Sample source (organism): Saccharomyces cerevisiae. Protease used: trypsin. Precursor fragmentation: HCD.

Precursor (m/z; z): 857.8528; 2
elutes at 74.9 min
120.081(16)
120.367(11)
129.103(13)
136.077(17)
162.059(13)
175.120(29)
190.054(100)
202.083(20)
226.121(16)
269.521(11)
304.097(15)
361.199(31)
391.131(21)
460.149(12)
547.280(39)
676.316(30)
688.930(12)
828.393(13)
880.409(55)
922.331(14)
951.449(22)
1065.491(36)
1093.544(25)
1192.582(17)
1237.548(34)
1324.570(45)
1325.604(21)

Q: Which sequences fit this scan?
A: (+42.01)-M(+15.99)NSSGDNAGFEWWR (prob. 99%)

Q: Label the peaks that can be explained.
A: 120.081 imm F | 162.059 a1 | 175.120 y1 | 190.054 b1 | 202.083 internal-NS | 304.097 b2 | 361.199 y2 | 391.131 b3 | 460.149 b4-H2O | 547.280 y3 | 676.316 y4 | 880.409 y6 | 951.449 y7 | 1065.491 y8 | 1237.548 y10 | 1324.570 y11